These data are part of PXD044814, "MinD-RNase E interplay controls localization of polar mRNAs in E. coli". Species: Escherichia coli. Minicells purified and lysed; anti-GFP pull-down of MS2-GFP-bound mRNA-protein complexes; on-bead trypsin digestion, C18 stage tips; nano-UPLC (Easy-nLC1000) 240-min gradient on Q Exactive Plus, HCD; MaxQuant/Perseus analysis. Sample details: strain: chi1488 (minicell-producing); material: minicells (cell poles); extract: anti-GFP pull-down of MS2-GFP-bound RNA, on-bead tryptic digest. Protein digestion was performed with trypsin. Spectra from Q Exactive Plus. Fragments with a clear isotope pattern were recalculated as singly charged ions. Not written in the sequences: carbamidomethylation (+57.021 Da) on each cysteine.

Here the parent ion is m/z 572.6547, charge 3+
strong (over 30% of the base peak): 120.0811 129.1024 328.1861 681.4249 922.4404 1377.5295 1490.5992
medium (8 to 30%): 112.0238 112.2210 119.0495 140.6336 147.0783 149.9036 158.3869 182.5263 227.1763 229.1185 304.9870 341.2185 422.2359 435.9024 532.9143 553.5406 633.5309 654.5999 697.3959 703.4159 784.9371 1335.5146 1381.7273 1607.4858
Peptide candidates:
1. FSFRAPESLPNPLLK [0.60]
Peak annotations: 120.0811 imm(F); 681.4249 y6; 922.4404 b8; 129.1024 y1-18; 341.2185 y6(2+); 784.9371 y14(2+)